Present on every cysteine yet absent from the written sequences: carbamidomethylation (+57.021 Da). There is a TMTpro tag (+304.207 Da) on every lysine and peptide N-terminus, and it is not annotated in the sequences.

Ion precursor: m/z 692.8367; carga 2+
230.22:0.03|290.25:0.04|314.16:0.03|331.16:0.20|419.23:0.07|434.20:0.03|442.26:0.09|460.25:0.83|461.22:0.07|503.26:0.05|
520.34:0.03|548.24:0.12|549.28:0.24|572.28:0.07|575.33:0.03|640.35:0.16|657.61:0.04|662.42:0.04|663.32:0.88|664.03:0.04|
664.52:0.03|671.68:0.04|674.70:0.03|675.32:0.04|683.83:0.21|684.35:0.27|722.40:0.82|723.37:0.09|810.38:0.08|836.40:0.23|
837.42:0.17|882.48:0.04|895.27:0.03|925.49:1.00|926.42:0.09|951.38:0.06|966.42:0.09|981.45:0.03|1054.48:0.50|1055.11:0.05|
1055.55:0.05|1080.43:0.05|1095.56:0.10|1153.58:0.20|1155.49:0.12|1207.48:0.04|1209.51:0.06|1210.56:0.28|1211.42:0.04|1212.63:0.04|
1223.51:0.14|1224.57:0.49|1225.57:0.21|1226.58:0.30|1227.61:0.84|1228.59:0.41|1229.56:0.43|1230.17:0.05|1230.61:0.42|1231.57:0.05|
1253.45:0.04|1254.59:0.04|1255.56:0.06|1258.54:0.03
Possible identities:
* NEDFDEVGR - high, 99%
PTMs: only the fixed ones
Calculated mass: 1383.6591 Da
Mass error: -0.2 ppm
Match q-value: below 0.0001
From protein: Uncharacterized protein (KY5_6334, A0A291QIE3)
Position in protein: 111-119
Protein's organism: Streptomyces formicae
Neutral mass: 1383.659 Da
Assignments: 314.16 y(3)-NH3, 331.16 y(3), 419.23 b(1), 442.26 y(4)-H2O, 460.25 y(4), 461.22 y(4) iso1, 520.34 a(2), 548.24 b(2), 575.33 y(5), 663.32 b(3), 683.83 prec-H2O(2+), 722.40 y(6), 723.37 y(6) iso1, 810.38 b(4), 837.42 y(7), 925.49 b(5), 926.42 b(5) iso1, 966.42 y(8), 1054.48 b(6), 1153.58 b(7), 1210.56 b(8), 1211.42 b(8) iso1

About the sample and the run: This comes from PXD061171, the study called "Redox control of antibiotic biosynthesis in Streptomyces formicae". The sample was sourced from Streptomyces formicae. Recorded for this sample: material: whole-cell biomass; medium: SFM agar; time: 5 days growth. Digest: trypsin. MS instrument: Orbitrap Eclipse | fragmentation: CID. Fragment tolerance: 0.5 m/z.